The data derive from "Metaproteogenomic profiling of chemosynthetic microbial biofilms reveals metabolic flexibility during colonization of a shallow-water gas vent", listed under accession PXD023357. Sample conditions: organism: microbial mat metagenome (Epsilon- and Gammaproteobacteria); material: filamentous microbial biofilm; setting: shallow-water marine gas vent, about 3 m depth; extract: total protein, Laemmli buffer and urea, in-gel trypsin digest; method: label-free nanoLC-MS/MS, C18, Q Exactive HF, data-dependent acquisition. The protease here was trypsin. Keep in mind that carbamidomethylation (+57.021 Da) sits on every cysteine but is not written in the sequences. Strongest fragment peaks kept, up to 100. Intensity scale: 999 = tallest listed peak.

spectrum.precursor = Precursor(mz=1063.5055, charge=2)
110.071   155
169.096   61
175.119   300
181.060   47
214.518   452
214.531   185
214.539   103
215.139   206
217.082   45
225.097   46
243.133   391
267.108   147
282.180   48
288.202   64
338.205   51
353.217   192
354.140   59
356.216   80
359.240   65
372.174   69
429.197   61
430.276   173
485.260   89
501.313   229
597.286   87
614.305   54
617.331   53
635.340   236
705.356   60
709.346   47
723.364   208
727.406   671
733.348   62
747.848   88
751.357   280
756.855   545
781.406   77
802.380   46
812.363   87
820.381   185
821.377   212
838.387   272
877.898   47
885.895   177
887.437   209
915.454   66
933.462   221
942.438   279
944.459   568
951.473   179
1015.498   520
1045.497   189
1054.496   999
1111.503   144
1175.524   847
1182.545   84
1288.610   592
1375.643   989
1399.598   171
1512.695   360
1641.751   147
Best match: EILEEHSLCAGCPEAAALR (confidence 0.85); or ELLEEHSLCAGCPEAAALR (confidence 0.10)
Mods: only the fixed ones | Calculated monoisotopic mass: 2124.9932 Da | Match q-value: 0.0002 | Neutral mass: 2124.996 Da | Order taken from the database: E1-I2, P13-E14
Interpreted peaks, taking the likeliest candidate: y1 at 175.12, y2 at 288.20, y3 at 359.24, y4 at 430.28, y5 at 501.31, y7 at 727.41, y8 at 887.44, y9 at 944.46, y10 at 1015.50, y11 at 1175.52, y12 at 1288.61, y13 at 1375.64, y14 at 1512.70, y14++ at 756.86, y15 at 1641.75, y15++ at 821.38, y16++ at 885.90, y17++ at 942.44, b2 at 243.13, b3 at 356.22, b4 at 485.26, b5 at 614.31, b6 at 751.36, b7 at 838.39, b8 at 951.47, b9 at 1111.50, b10 at 1182.55, b12 at 1399.60, y14-H2O++ at 747.85, y15-H2O++ at 812.36, b3-H2O at 338.21, b6-H2O at 733.35, b7-H2O at 820.38, b8-H2O at 933.46, a2 at 215.14, a6 at 723.36, precursor-H2O++ at 1054.50, internal HS at 225.10, internal EH at 267.11, internal EHS at 354.14, internal LEE at 372.17, H immonium at 110.07